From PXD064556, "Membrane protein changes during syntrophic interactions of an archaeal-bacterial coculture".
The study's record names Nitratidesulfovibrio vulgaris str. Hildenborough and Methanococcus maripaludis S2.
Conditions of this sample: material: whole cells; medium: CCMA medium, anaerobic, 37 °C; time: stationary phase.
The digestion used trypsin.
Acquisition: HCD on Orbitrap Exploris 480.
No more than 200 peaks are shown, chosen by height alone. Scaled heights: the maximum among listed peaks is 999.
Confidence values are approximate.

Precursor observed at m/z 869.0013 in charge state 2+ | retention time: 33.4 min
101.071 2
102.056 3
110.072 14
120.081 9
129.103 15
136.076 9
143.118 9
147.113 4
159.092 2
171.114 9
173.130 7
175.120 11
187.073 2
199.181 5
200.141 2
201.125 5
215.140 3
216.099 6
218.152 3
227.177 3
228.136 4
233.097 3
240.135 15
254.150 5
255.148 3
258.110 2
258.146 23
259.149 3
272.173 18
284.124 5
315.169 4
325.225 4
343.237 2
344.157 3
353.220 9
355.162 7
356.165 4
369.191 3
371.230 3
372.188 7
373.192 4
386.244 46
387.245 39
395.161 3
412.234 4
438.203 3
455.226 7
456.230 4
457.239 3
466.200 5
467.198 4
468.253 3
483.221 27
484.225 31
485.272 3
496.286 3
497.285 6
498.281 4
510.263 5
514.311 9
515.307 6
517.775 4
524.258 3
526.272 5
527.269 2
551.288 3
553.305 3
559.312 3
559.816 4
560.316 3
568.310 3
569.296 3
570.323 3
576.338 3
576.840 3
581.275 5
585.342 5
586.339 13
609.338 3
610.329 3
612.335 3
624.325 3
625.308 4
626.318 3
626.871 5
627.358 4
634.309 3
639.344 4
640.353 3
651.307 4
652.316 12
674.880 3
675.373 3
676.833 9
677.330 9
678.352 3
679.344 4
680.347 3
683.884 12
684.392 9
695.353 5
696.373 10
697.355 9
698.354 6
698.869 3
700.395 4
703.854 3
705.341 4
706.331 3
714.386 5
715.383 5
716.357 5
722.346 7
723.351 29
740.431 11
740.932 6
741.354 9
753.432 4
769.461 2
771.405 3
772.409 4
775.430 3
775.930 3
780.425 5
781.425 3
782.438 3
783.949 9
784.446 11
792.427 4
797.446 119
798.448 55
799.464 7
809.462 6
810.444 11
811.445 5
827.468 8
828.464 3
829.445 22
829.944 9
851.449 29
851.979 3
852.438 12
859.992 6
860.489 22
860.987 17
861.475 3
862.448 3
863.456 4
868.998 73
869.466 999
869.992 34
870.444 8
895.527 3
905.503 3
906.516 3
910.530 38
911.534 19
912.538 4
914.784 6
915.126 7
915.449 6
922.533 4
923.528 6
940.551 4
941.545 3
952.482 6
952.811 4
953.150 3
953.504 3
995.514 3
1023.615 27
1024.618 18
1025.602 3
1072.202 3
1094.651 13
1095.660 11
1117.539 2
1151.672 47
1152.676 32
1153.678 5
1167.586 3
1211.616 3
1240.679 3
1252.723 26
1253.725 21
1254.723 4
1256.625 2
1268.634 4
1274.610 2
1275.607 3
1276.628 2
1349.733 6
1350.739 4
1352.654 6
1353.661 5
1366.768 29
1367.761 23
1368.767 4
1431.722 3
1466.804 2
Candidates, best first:
1. GLSLNTGALLPWKNPR, probability 99%
Chemical formula: C79H129N23O21; Theoretical neutral mass: 1735.9733 Da; Explained intensity: 36%; Backbone bonds with an ion: 13 of 15; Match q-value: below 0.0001; Protein: UvrABC system protein A (uvrA, Q72AK5); Location: 298-313; Protein's organism: Nitratidesulfovibrio vulgaris; Observed mass: 1735.988 Da; Residues the ladder does not order: G1-L2, K13-N14
What each peak is:
175.120  y1
272.173  y2
514.311  y4
700.395  y5
797.446  y6
910.530  y7
1023.615  y8
1094.651  y9
1151.672  y10
576.338  y10^2
1252.723  y11
626.871  y11^2
1366.768  y12
683.884  y12^2
740.431  y13^2
783.949  y14^2
171.114  b2
258.146  b3
371.230  b4
485.272  b5
714.386  b8
827.468  b9
940.551  b10
255.148  y2-17
369.191  y3-17
497.285  y4-17
780.425  y6-17
1349.733  y12-17
674.880  y12-18^2
675.373  y12-17^2
775.430  y14-17^2
240.135  b3-18
353.220  b4-18
468.253  b5-17
568.310  b6-18
569.296  b6-17
696.373  b8-18
697.355  b8-17
809.462  b9-18
810.444  b9-17
922.533  b10-18
923.528  b10-17
143.118  a2
343.237  a4
859.992  parent-18^2
860.489  parent-17^2
868.998  parent^2
173.130  internal LS-28
199.181  internal LL-28
200.141  internal LN-28
201.125  internal LS
216.099  internal NT
227.177  internal LL
228.136  internal LN
315.169  internal SLN
344.157  internal NTGA
412.234  internal PWK
159.092  immonium W
259.149  b3 isotope
576.840  y10^2 isotope
684.392  y12^2 isotope
698.354  b8-17 isotope
715.383  b8 isotope
740.932  y13^2 isotope
775.930  y14-17^2 isotope
781.425  y6-17 isotope
784.446  y14^2 isotope
798.448  y6 isotope
811.445  b9-17 isotope
828.464  b9 isotope
860.987  parent-17^2 isotope
911.534  y7 isotope
912.538  y7 2nd isotope
1024.618  y8 isotope
1095.660  y9 isotope
1152.676  y10 isotope
1153.678  y10 2nd isotope
1253.725  y11 isotope
1254.723  y11 2nd isotope
1350.739  y12-17 isotope
1367.761  y12 isotope
1368.767  y12 2nd isotope